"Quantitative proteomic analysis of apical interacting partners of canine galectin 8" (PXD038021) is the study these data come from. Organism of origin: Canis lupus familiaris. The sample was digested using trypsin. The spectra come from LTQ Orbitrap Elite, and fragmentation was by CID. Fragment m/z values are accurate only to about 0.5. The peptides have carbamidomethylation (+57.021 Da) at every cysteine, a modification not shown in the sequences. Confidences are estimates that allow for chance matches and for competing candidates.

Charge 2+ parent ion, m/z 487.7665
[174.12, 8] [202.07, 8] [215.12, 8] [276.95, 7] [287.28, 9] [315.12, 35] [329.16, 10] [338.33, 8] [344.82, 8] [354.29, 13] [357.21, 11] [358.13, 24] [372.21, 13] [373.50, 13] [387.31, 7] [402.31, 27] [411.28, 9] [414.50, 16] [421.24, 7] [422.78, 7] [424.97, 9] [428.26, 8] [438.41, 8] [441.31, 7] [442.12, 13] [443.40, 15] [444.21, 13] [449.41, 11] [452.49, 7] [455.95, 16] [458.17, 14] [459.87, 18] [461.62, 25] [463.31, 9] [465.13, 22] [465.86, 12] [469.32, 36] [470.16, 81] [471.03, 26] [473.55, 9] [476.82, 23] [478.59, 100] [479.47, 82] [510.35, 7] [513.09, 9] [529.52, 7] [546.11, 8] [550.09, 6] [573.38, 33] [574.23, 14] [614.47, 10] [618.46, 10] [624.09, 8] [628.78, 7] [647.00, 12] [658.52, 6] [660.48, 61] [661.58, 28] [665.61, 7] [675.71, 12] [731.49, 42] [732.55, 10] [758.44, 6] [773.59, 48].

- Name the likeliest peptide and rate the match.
  NSLSGDIIR
Conf.: 0.90

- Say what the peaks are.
  573.38: y5
660.48: y6 +S
773.59: y7 +L
387.31: y7^2+
202.07: b2 +NS
315.12: b3 +L
402.31: b4 +S
441.31: b5-18
174.12: a2
287.28: a3 or y5^2+
478.59: parent-18^2+
661.58: y6 13C

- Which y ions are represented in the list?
  y5, y6 and y7.